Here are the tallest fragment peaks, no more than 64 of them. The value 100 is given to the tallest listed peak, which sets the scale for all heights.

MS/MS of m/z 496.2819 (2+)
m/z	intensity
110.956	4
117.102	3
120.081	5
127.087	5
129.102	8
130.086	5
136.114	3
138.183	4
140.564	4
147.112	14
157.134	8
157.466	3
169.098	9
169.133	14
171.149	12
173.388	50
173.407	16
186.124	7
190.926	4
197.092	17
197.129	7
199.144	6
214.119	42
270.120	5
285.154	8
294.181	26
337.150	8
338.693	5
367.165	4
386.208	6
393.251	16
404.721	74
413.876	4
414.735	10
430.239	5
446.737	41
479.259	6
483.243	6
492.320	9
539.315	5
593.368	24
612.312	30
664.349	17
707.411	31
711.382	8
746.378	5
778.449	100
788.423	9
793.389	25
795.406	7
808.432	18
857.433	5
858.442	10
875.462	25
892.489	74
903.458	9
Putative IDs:
1) VNANTVVFK, probability 99%
Modifications: none
Molecular formula: C45H74N12O13
Precursor neutral mass: 990.549 Da
Fragment matches:
110.956	4	none
117.102	3	none
120.081	5	imm. F
127.087	5	none
129.102	8	y1-H2O
130.086	5	y1-NH3
136.114	3	none
138.183	4	none
140.564	4	none
147.112	14	y1
157.134	8	none
157.466	3	none
169.098	9	none
169.133	14	none
171.149	12	int(VV-CO)
173.388	50	none
173.407	16	none
186.124	7	a2
190.926	4	none
197.092	17	b2-NH3
197.129	7	none
199.144	6	int(VV)
214.119	42	b2
270.120	5	none
285.154	8	b3
294.181	26	y2
337.150	8	none
338.693	5	none
367.165	4	none
386.208	6	none
393.251	16	y3
404.721	74	none
413.876	4	none
414.735	10	none
430.239	5	none
446.737	41	none
479.259	6	none
483.243	6	none
492.320	9	y4
539.315	5	none
593.368	24	y5
612.312	30	none
664.349	17	none
707.411	31	y6
711.382	8	none
746.378	5	none
778.449	100	y7
788.423	9	none
793.389	25	none
795.406	7	none
808.432	18	none
857.433	5	none
858.442	10	none
875.462	25	y8-NH3
892.489	74	y8
903.458	9	none

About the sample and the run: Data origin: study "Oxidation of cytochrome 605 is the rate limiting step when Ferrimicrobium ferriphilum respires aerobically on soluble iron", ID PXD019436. The biological material was derived from Ferrimicrobium acidiphilum DSM 19497. Recorded for this sample: run type: fraction series; strain: DSM 19497; material: cells; fraction: basic reverse phase fraction 08. Enzymatic digestion was performed using trypsin. Acquisition: HCD on Orbitrap Fusion.